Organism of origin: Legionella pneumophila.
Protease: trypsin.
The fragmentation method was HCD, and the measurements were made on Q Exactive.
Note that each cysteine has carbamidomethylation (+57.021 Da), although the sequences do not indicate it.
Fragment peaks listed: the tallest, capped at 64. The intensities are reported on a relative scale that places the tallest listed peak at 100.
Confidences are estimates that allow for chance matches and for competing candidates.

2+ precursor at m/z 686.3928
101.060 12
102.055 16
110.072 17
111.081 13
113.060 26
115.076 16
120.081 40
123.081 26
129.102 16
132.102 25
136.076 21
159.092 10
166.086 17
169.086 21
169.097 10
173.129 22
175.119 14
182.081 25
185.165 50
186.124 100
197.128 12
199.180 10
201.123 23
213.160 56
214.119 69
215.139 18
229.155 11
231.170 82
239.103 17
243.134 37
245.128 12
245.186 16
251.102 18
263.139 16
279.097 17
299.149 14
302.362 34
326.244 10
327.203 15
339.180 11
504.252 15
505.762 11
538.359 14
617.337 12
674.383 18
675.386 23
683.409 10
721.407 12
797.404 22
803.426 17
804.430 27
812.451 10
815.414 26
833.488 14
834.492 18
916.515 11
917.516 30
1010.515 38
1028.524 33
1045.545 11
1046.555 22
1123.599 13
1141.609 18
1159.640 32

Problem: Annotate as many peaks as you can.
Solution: y1 at 132.102, y2 at 231.170, b2 at 214.119, b3 at 327.203, b6 at 683.409, b7 at 812.451, b9 at 1028.524, b10 at 1141.609, y2-H2O at 213.160, y3-H2O at 326.244, b9-H2O at 1010.515, b9-H2O²⁺ at 505.762, b10-H2O at 1123.599, a2 at 186.124, immonium E at 102.055

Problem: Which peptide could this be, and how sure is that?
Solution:
1) NVIDKLEESIVL (0.99)

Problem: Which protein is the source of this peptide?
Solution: Lpg2874 family Dot/Icm T4SS effector (C3928_15220, A0A2S6EUH9), residues 42 to 53; number of other genes with the same peptide: 3.